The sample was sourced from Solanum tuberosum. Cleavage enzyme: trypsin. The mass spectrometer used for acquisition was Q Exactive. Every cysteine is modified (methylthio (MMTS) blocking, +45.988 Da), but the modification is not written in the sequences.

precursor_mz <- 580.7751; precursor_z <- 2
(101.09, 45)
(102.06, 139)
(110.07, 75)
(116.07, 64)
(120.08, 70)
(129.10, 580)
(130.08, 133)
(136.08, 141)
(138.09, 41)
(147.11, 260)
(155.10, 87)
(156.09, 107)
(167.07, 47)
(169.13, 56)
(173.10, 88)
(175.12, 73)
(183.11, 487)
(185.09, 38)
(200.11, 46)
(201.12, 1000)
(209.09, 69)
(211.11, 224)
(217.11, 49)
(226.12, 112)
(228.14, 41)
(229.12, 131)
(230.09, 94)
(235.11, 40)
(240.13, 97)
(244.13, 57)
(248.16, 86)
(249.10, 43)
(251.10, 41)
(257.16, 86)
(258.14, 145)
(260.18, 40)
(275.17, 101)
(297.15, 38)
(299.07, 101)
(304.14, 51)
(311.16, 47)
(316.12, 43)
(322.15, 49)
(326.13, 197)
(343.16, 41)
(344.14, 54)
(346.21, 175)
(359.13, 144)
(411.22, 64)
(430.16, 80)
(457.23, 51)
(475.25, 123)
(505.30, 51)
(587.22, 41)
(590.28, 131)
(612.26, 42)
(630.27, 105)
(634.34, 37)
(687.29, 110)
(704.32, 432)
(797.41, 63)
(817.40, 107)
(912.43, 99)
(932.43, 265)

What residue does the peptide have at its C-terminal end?
Lysine, written K.

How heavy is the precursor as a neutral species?
Using (m/z − 1.00728) × 2, the mass is 1159.536 Da.

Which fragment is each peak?
201.12 (a2); 129.10 (y1-H2O); 704.32 (y6); 932.43 (y8); 147.11 (y1); 211.11 (b2-H2O); 326.13 (b3-H2O); 346.21 (y3); 258.14 (y2-NH3); 102.06 (a1); 130.08 (y1-NH3); 590.28 (y5); 229.12 (b2); 475.25 (y4); 687.29 (y6-NH3); 817.40 (y7); 275.17 (y2); 430.16 (internal-NDEA); 344.14 (b3); 457.23 (b4); 316.12 (internal-DEA); 343.16 (internal-DIN)

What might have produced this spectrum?
* EVDINDEAQK: 0.99
Another precursor seems to contribute: DKAEEGPVDYEKETK [z=3] - 248.16 (y2); 505.30 (y4); 630.27 (b6); 634.34 (y5); 797.41 (y6); 912.43 (y7)